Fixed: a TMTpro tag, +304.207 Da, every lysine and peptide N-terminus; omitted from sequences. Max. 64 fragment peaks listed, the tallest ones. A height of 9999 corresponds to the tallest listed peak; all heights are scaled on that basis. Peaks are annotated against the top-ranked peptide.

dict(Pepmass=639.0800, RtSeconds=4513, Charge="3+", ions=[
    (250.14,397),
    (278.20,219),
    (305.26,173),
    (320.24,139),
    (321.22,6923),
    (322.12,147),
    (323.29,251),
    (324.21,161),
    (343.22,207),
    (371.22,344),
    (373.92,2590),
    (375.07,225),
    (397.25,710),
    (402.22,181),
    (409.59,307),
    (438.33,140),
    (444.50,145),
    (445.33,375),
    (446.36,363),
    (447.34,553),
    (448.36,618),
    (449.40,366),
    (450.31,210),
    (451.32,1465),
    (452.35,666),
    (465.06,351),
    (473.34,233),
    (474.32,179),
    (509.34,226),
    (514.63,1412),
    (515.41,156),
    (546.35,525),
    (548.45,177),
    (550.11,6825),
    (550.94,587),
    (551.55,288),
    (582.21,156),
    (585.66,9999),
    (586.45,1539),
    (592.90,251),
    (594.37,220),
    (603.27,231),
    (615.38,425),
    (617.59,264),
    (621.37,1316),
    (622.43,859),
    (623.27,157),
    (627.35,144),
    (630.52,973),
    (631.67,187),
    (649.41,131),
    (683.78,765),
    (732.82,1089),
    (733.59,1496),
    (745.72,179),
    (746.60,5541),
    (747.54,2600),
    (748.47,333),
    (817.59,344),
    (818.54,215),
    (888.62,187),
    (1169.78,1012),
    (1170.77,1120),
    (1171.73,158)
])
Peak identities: y_1 = 451.32, y_4 = 746.60, y_4²⁺ = 373.92, y_5 = 817.59, b_7²⁺ = 465.06, b_8²⁺ = 514.63, b_9²⁺ = 550.11, b_10 = 1169.78, b_10²⁺ = 585.66, b_13²⁺ = 732.82, y_4 iso1 = 747.54, y_5 iso1 = 818.54
What it could be:
- TLAAAPVVAAPVVK (prob. 0.99)
Modified residues: only the fixed ones; Elemental formula: C77[13C]14H157N17[15N]4O22; Theoretical neutral mass: 1914.2163 Da; Precursor mass error: +1.0 ppm; Explained intensity: 55%; Backbone bonds with an ion: 5 of 13; Protein: Cuticular protein 31A (Cpr31A, Q8IPD5); Protein's organism: Drosophila melanogaster; Observed mass: 1914.218 Da; Stretches of unproven order: T1-V7, P11-V13

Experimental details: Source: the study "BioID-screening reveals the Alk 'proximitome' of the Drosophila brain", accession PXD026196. The sample was prepared from Drosophila melanogaster. Sample details: material: larval brain; extract: streptavidin pull-down of biotinylated proteins. Digestion: trypsin. The instrument in this experiment was Orbitrap Fusion Lumos; ions were fragmented by CID. Expect fragment mass errors of up to 0.5 m/z.